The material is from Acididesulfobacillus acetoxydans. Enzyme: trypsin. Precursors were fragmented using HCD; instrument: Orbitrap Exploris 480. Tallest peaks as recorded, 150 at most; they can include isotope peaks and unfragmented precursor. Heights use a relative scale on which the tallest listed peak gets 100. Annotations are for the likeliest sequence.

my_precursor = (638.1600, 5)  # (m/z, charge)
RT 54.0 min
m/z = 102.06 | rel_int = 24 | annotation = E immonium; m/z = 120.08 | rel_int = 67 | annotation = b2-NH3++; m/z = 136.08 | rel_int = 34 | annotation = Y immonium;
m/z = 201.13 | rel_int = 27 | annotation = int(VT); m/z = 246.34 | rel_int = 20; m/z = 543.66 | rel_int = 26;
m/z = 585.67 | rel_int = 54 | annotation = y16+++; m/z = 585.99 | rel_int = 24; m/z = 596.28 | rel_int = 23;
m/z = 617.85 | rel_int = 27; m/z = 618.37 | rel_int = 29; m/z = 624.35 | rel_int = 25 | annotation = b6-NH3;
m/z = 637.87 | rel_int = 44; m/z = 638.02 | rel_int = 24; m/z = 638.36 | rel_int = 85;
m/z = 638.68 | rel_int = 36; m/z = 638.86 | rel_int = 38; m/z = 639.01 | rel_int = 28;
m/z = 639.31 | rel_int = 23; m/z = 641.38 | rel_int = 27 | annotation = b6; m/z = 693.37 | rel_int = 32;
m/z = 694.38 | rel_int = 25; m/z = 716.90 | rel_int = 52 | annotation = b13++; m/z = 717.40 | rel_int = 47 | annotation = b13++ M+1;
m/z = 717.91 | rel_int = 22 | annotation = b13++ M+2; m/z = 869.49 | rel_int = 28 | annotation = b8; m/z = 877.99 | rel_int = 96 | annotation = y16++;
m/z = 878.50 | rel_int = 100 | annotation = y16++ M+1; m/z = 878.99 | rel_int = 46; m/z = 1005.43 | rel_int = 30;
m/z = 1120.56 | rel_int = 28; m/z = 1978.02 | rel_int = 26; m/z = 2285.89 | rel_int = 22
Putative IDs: {"VRLTNGVEVTSYIPGIGHNLQEHSVVLVR": "uncertain, 60%", "anything else": "uncertain, 40%"}